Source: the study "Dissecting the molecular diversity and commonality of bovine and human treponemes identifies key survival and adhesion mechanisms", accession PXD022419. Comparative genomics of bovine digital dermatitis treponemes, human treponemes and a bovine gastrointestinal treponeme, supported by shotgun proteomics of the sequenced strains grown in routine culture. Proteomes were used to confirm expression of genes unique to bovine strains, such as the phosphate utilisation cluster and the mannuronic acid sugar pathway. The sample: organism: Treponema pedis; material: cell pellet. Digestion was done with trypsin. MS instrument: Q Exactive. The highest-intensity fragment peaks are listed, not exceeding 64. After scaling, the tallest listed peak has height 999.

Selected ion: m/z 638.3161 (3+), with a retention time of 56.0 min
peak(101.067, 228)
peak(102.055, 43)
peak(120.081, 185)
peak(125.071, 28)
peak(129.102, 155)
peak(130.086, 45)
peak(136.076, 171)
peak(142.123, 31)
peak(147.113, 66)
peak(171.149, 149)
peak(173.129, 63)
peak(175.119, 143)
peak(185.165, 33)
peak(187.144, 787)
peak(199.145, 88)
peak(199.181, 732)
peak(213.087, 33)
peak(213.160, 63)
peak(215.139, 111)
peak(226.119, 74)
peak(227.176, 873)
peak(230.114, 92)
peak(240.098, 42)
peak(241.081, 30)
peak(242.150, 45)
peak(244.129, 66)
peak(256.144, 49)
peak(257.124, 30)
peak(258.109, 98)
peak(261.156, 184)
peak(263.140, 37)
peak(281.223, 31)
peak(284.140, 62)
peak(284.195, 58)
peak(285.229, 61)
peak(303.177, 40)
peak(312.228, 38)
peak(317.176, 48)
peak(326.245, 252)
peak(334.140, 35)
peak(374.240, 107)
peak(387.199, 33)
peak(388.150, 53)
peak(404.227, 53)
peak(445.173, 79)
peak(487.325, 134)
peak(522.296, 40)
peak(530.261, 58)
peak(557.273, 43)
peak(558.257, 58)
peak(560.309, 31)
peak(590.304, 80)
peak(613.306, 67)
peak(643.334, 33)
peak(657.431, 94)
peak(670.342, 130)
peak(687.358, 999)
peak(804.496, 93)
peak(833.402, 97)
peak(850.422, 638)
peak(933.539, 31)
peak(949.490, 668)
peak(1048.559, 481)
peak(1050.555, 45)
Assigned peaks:
175.119  y1
613.306  y5
227.176  b2
199.181  a2
240.098  int GAE-H2O
242.150  int LGA
258.109  int GAE
102.055  immonium E
120.081  immonium F
136.076  immonium Y
Best hit: ILSGEETLGAEAEGYFAR
Estimated probability: 0.60
Observed mass: 1911.926 Da
Apparently also in the isolation window: LLVVYPWTQR (2+, m/z 637.87): y2 303.177, b3 326.245, y3 404.227, y4 590.304, y5 687.358, y6 850.422, y7 949.490, y8 1048.559